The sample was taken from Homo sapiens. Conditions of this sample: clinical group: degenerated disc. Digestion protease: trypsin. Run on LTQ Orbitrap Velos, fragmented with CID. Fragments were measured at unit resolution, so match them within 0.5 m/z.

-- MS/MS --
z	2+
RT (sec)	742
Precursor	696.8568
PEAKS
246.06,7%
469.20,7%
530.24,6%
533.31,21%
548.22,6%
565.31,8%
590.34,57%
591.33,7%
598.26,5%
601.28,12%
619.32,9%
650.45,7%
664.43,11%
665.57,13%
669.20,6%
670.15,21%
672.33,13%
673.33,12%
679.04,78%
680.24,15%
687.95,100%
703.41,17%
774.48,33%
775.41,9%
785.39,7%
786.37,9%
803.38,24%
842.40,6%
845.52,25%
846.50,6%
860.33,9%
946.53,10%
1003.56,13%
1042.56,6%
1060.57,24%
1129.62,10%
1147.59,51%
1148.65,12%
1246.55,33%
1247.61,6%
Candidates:
* (cam)-STSGGTAALGC(pam)LVK	55%
Precursor neutral mass: 1391.699 Da
Ion assignments: b2 (246.06), b6-H2O (530.24), y4 (533.31), b6 (548.22), y12-H2O(2+) (565.31), y5 (590.34), b7-H2O (601.28), b7 (619.32), b8-H2O (672.33), p-H2O(2+) (687.95), y6 (703.41), y7 (774.48), y7 M+1 (775.41), b9-H2O (785.39), b9-NH3 (786.37), b9 (803.38), b10-H2O (842.40), y8 (845.52), y8 M+1 (846.50), b10 (860.33), y9 (946.53), y10 (1003.56), y11-H2O (1042.56), y11 (1060.57), y12-H2O or b12-H2O (1129.62), y12 (1147.59), y12 M+1 (1148.65), b13 (1246.55), b13 M+1 (1247.61)